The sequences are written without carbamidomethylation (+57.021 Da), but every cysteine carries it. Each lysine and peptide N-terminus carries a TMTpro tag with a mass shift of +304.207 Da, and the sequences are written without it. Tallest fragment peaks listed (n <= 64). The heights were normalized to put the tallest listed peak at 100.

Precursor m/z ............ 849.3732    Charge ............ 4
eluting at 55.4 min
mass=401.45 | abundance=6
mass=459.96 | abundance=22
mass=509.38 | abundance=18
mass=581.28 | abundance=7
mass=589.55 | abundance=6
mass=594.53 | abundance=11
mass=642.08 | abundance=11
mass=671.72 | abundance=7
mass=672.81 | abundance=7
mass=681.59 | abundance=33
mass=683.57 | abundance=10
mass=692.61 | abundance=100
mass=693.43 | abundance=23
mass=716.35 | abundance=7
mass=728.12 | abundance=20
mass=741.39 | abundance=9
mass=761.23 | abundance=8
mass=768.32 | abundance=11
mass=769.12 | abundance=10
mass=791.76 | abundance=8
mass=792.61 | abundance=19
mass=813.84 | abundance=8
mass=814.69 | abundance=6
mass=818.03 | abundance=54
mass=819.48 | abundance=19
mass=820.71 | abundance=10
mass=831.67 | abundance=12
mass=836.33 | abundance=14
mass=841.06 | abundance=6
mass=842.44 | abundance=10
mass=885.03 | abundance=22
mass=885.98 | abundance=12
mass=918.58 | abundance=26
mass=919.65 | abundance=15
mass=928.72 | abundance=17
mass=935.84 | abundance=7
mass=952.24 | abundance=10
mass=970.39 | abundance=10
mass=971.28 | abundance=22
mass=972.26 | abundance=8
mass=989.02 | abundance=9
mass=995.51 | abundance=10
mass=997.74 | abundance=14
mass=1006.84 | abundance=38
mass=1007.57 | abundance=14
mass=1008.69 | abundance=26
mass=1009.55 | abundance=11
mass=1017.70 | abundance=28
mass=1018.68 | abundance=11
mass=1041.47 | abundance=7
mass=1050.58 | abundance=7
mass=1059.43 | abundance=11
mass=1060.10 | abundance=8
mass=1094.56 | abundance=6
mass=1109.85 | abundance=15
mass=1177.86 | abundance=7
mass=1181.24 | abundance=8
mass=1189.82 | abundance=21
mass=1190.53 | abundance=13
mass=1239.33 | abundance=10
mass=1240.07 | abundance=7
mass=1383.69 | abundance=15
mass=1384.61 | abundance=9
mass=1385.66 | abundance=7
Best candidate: QVDTAVVCTTCSGEGAAPGTSAQTCDMCR [99%]
PTMs: only the fixed ones
Formula: C126[13C]7H221N39[15N]2O52S5
Calculated mass: 3393.4688 Da
Bond coverage: 15 of 28
Species: Streptomyces venezuelae
Specificity: one end was not made by the enzyme
Residues the ladder does not order: Q1-A5, G13-G15, P18-S21, D26-R29
Annotated peaks:
m/z 692.61: y12 2+
m/z 1006.84: b17 2+
m/z 1017.70: b7
m/z 918.58: b6
m/z 1008.69: y19 2+
m/z 971.28: b16 2+
m/z 885.03: y17 2+
m/z 1189.82: y22 2+
m/z 728.12: y13 2+
m/z 819.48: b5
m/z 928.72: y18 2+
m/z 1109.85: y21 2+
m/z 1383.69: y12
m/z 919.65: b6 isotope
m/z 997.74: b17-H2O 2+
m/z 1018.68: b7 isotope
m/z 970.39: y7
m/z 842.44: y6
m/z 1239.33: y23 2+
m/z 1384.61: y12 isotope
m/z 741.39: y5
m/z 935.84: b15 2+
m/z 581.28: y4
m/z 1041.47: y8
m/z 589.55: b8 2+

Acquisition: Origin (species): Streptomyces venezuelae. Experimental condition: strain: NRRL B-65442; material: mycelium from agar colonies; time: 5 days; mixed channels: wild type and mtrA deletion, each on MYM agar and R2YE agar; genome: NZ_CP018074.1. The protease used was trypsin. The measurements used Orbitrap Eclipse as the mass spectrometer and CID for fragmentation. Expect fragment mass errors of up to 0.5 m/z.